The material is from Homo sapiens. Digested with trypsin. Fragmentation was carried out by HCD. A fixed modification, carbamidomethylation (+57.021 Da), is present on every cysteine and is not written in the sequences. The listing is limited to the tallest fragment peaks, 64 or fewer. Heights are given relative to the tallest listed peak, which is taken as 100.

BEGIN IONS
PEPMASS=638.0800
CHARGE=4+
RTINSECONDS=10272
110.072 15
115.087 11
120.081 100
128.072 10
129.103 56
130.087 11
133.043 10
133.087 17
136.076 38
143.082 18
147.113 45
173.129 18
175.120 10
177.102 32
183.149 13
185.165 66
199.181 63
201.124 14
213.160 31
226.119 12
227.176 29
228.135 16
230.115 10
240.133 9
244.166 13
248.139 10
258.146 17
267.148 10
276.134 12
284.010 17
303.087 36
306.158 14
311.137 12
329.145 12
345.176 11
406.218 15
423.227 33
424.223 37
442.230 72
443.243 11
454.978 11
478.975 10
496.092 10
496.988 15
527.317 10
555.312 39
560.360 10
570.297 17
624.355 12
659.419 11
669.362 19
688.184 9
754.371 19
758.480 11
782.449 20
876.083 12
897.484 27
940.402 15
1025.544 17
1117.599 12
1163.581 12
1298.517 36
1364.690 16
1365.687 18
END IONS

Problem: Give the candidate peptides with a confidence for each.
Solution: PSGSLIASTQDKPNQQDIVFFEK
Conf.: 99%
Runners-up: none

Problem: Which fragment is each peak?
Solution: 120.081 Imm-F, 129.103 y1-H2O, 130.087 y1-NH3, 147.113 y1, 258.146 y2-H2O, 311.137 b4-H2O, 329.145 b4, 345.176 internal SGSL, 423.227 y3, 424.223 b5-H2O, 442.230 b5, 527.317 a6, 555.312 b6, 570.297 y4, 669.362 y5, 754.371 b15-NH3 2+, 782.449 y6, 897.484 y7, 1025.544 y8, 1364.690 y11, 1365.687 y11 13C

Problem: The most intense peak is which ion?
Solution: For m/z 120.081, the assignment is Imm-F: the immonium ion of phenylalanine.

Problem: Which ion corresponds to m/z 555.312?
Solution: The peak at m/z 555.312 is b6: the first 6 residues (PSGSLI), charge 1+.

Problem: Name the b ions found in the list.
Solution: b4, b5 and b6.